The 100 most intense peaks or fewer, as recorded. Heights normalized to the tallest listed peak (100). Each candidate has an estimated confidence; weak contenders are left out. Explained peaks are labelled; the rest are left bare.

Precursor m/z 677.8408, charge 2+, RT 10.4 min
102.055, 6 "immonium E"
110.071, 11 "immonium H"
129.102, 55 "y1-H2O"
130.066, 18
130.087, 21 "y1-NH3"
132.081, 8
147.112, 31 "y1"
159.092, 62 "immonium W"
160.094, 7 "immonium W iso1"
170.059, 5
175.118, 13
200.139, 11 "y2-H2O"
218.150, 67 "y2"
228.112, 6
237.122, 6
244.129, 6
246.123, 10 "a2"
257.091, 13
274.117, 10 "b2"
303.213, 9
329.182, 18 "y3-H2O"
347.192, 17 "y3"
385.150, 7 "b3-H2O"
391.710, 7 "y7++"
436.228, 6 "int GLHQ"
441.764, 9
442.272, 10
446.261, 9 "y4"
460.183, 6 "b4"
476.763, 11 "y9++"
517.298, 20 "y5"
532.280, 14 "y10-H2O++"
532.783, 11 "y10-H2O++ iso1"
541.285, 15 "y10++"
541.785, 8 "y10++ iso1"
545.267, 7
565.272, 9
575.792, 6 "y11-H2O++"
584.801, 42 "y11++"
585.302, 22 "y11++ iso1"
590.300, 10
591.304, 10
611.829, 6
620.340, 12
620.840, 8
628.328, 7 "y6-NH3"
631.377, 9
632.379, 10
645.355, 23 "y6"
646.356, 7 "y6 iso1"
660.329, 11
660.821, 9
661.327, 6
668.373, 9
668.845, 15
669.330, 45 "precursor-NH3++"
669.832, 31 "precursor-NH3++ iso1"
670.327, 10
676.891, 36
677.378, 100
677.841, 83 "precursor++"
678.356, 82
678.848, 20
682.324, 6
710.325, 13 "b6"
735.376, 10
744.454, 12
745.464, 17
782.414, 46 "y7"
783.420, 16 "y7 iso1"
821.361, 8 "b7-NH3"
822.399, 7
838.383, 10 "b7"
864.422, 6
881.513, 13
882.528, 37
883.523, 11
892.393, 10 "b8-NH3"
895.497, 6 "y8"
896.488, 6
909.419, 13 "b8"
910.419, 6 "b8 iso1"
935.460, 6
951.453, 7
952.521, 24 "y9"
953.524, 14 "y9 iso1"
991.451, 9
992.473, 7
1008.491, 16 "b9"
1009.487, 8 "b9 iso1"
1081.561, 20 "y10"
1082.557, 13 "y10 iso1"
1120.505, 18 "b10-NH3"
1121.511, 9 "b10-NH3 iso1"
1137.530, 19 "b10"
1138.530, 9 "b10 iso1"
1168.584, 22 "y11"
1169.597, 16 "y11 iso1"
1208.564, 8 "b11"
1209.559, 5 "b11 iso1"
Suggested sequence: WSEGLHQAVEAK 99%
Modifications: none; Chemical formula: C60H91N17O19; Calculated mass: 1353.6677 Da; Share of listed intensity explained: 62%; Cleavages seen: 11 of 11; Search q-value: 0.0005; Neutral mass: 1353.667 Da

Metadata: Environmental isolates cultivated from high-altitude Andean lakes were identified by tandem mass spectrometry proteotyping and compared with 16S rRNA gene sequencing. This dataset holds the shotgun proteome of isolate SS13, a potential new genus related to Chromatiaceae/Alteromonadaceae, searched against a Rheinheimera pan-proteome and its own genome-derived database. Sample details: organism: unclassified Chromatiaceae bacterium; strain: isolate SS13; material: cells. Digest: trypsin. Run on Q Exactive HF.